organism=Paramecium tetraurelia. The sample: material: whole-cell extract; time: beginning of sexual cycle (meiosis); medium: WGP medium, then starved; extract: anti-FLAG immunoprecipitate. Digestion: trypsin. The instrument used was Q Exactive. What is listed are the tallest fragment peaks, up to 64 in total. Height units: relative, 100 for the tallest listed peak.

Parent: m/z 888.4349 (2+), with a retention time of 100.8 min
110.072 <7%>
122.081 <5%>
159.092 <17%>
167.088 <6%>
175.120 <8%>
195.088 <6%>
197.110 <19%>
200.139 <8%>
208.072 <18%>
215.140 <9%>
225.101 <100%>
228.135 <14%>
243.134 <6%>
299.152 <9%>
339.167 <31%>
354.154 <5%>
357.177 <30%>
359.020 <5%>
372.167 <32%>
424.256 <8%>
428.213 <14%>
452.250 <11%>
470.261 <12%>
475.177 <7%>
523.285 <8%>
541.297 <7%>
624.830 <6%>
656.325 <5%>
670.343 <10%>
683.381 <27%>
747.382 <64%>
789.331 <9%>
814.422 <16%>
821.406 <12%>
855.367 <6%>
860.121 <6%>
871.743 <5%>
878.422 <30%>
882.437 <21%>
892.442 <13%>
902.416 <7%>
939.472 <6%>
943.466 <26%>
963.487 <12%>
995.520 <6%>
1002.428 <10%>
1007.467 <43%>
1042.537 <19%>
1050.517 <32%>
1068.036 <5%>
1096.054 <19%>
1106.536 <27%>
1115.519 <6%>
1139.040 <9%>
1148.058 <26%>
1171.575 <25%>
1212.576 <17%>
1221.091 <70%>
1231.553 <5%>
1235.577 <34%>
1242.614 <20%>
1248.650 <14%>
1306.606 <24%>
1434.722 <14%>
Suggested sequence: EINLAEVEMPGLM[+15.9949]SAR, probability 90%; EINLAEVEMP[+15.9949]GLMSAR, probability 10%
The doubt is over which residue is modified.
Modifications: oxidation on M13; Formula: C74H126N20O26S2; Intensity explained: 45%; Backbone bonds with an ion: 9 of 15; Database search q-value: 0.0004; From protein: Adenosylhomocysteinase (GSPATT00004317001, A0BCF6); Residues: 20-35; Taxon: Paramecium tetraurelia; Observed mass: 1774.855 Da; Order taken from the database: E1-I2, P10-A15
Ion assignments, taking the likeliest candidate: 747.382 is y(7), 1007.467 is y(9), 1235.577 is y(11), 339.167 is b(3)-H2O, 357.177 is b(3), 878.422 is y(8), 1106.536 is y(10), 683.381 is y(7)-CH4SO, 943.466 is y(9)-CH4SO, 1171.575 is y(11)-CH4SO, 1306.606 is y(12), 1242.614 is y(12)-CH4SO, 1042.537 is y(10)-CH4SO, 814.422 is y(8)-CH4SO, 428.213 is internal-NLAE, 470.261 is b(4), 452.250 is b(4)-H2O, 670.343 is b(6), 215.140 is a(2), 175.120 is y(1), 523.285 is b(5)-H2O, 541.297 is b(5), 243.134 is b(2)